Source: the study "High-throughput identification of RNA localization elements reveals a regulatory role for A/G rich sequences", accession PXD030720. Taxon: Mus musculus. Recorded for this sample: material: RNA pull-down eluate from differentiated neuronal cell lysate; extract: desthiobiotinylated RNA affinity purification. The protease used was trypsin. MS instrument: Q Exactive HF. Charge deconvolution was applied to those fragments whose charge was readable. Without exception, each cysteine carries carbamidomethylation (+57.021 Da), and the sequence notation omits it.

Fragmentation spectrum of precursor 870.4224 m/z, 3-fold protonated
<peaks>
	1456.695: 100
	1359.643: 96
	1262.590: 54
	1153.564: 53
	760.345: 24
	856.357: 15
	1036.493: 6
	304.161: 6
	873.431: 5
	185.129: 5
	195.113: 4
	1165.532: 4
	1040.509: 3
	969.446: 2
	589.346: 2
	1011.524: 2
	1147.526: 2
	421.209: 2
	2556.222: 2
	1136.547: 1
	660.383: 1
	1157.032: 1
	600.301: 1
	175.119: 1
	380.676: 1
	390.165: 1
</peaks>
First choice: LALPGHAESYNPPPEYLPTEEER
Probability: 0.99
Elemental formula: C117H173N29O39
Intensity explained: 93%
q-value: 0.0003
Source protein: Ribosome biogenesis protein BOP1 (Bop1, P97452)
Species: Mus musculus
What each peak is: 175.119 is y(1), 185.129 is b(2), 195.113 is PP internal, 304.161 is y(2), 380.676 is y(6) 2+, 390.165 is PEY internal, 421.209 is PPPE internal, 589.346 is b(6), 600.301 is PPEYL internal, 660.383 is b(7), 760.345 is y(6), 873.431 is y(7), 1036.493 is y(8), 1147.526 is y(9)-H2O, 1153.564 is b(11), 1165.532 is y(9), 1262.590 is y(10), 1359.643 is y(11), 1456.695 is y(12)